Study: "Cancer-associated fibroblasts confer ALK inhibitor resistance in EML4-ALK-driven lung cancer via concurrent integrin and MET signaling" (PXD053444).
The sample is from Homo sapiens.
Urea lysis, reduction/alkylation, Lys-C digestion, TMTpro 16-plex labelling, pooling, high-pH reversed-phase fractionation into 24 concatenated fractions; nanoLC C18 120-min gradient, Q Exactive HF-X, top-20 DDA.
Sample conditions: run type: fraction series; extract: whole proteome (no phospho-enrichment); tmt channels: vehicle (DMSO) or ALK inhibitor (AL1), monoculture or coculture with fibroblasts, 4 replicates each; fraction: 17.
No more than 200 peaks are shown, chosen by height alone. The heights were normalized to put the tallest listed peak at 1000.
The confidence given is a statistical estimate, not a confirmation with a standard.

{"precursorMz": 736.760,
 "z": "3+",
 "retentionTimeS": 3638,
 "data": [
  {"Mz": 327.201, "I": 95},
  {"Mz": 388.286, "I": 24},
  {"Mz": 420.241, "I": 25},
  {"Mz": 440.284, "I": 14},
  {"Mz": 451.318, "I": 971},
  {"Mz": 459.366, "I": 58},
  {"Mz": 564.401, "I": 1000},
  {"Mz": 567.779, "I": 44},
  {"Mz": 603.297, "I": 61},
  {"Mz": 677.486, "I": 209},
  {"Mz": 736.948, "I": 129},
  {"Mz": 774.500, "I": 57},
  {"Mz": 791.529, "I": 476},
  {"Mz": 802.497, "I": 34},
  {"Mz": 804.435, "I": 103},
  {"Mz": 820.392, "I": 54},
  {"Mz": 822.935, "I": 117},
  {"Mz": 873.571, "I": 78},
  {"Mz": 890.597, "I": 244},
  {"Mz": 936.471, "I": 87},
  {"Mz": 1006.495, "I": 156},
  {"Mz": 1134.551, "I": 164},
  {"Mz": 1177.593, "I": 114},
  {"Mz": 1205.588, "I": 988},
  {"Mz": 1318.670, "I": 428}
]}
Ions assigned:
451.318: y1
564.401: y2
677.486: y3
791.529: y4
890.597: y5
804.435: b7
1006.495: b9
1134.551: b10
567.779: b10^2+
1205.588: b11
603.297: b11^2+
1318.670: b12
822.935: b15^2+
774.500: y4-17
873.571: y5-17
1177.593: a11
327.201: internal-IVN
440.284: internal-IVNL
Sequence: NTVVRAYSDQAIVNLLK[TMTpro]
Confidence: 0.99
Mods: a TMTpro tag on K17 | Share of listed intensity explained: 93% | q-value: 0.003 | Protein: Stalled ribosome sensor GCN1 (GCN1, Q92616) | Location: 2605-2621 | Protein's organism: Homo sapiens | Precursor neutral mass: 2207.258 Da